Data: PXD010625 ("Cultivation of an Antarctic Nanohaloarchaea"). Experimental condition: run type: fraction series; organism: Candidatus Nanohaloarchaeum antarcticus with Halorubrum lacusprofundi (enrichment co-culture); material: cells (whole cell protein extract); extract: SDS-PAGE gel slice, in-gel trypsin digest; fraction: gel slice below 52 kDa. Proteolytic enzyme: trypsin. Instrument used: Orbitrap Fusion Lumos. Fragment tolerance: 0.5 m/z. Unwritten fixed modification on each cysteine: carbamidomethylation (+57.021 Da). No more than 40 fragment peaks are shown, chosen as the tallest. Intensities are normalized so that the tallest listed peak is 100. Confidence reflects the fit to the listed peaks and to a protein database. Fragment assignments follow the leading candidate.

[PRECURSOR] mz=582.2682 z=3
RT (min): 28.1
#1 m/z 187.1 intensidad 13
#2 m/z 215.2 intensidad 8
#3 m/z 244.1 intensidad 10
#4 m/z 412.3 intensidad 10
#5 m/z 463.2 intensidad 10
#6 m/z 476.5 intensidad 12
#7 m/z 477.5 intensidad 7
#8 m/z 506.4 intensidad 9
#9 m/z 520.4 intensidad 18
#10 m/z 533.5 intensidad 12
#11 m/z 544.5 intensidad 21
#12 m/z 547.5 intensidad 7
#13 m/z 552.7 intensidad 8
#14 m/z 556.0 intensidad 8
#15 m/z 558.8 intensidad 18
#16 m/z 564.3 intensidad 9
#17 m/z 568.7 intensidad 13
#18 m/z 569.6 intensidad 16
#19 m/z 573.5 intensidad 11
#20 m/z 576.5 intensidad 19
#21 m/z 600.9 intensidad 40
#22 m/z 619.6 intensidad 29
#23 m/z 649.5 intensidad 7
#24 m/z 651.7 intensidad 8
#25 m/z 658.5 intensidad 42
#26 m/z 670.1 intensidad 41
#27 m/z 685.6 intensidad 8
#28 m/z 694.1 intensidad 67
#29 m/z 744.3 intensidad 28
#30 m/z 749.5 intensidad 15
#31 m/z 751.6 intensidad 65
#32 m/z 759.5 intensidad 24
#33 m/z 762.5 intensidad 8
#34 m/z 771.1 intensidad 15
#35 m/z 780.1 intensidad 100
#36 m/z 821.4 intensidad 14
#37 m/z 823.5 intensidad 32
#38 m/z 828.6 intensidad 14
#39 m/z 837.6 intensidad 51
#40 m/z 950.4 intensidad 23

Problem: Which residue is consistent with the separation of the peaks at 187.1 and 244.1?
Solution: The separation is 57.0, consistent with glycine (G) at residue mass 57.0.

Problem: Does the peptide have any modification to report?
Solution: No modification to report.

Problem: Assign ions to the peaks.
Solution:
  187.1 b2
  244.1 b3
  412.3 b5-H2O
  520.4 y13+++
  544.5 y8++
  558.8 y14+++
  600.9 y9++
  649.5 y10-H2O++
  658.5 y10++
  694.1 y11++
  751.6 y12++
  771.1 y13-H2O++
  780.1 y13++
  821.4 y6
  828.6 y14-H2O++
  837.6 y14++
  950.4 y7

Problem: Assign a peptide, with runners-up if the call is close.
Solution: ADGDADLHEIDRFDR
How sure: high, 99%